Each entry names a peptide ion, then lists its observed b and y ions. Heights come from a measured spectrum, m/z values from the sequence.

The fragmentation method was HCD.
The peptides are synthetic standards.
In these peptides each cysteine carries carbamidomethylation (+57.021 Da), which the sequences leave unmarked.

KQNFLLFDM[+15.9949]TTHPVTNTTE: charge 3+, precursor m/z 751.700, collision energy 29
148.060	100	y(1)+
249.108	81	y(2)+
350.156	8	y(3)+
371.204	8	b(3)+
518.272	12	b(4)+
631.356	19	b(5)+
744.440	27	b(6)+
746.866	15	b(12)++
844.927	27	b(14)++
895.451	15	b(15)++
952.472	42	b(16)++
1002.996	12	b(17)++
1006.536	19	b(8)+

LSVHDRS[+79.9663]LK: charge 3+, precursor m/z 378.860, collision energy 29
147.113	95	y(1)+
201.123	55	b(2)+
260.197	36	y(2)+
418.195	100	y(6)++
467.729	18	y(7)++
511.245	94	y(8)++
698.323	36	y(5)+
708.379	19	b(6)+
835.382	26	y(6)+

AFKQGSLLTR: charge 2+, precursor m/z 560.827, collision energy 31
175.119	6	y(1)+
219.113	6	b(2)+
276.167	14	y(2)+
347.208	4	b(3)+
389.251	3	y(3)+
451.775	68	y(8)++
475.266	13	b(4)+
502.335	4	y(4)+
525.309	15	y(9)++
589.367	6	y(5)+
646.388	75	y(6)+
774.447	100	y(7)+
845.488	2	b(8)+
902.542	29	y(8)+

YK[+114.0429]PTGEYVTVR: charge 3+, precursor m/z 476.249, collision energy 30
136.074	75	Imm-Y
175.119	18	y(1)+
188.121	1	y(3)++
237.655	4	y(4)++
274.187	10	y(2)+
319.187	2	y(5)++
375.235	100	y(3)+
406.208	15	b(2)+
474.303	67	y(4)+
511.269	5	y(9)++
604.309	4	b(4)+
632.338	5	y(10)++
637.367	46	y(5)+
661.330	10	b(5)+
766.409	3	y(6)+
790.373	35	b(6)+
823.431	6	y(7)+
924.479	3	y(8)+
953.436	17	b(7)+

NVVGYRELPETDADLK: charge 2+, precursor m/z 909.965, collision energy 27
147.113	37	y(1)+
214.119	27	b(2)+
260.197	98	y(2)+
313.187	9	b(3)+
370.208	2	b(4)+
375.224	17	y(3)+
446.261	39	y(4)+
561.288	9	y(5)+
629.825	3	b(11)++
662.336	16	y(6)+
687.338	4	b(12)++
689.373	6	b(6)+
722.857	3	b(13)++
753.875	6	y(13)++
780.370	12	b(14)++
791.378	2	y(7)+
803.410	17	y(14)++
818.416	9	b(7)+
836.912	6	b(15)++
852.944	5	y(15)++
888.431	41	y(8)+
931.500	69	b(8)+
1001.515	6	y(9)+
1028.552	1	b(9)+
1130.558	3	y(10)+
1157.595	22	b(10)+
1258.643	9	b(11)+
1286.659	2	y(11)+
1373.670	46	b(12)+
1444.707	11	b(13)+
1506.743	7	y(13)+
1559.734	100	b(14)+
1605.812	7	y(14)+
1672.818	26	b(15)+

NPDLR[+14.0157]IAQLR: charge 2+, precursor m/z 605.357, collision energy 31
175.119	10	y(1)+
212.103	2	b(2)+
385.753	1	y(6)++
416.262	1	y(3)+
442.295	100	y(7)++
461.759	1	b(8)++
487.299	5	y(4)+
499.809	15	y(8)++
548.335	3	y(9)++
600.383	8	y(5)+
610.331	1	b(5)+
922.510	3	b(8)+
1035.595	5	b(9)+

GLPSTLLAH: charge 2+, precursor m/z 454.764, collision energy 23
156.077	2	y(1)+
171.113	4	b(2)+
369.711	100	y(7)++
554.330	2	y(5)+
641.362	3	y(6)+
738.414	15	y(7)+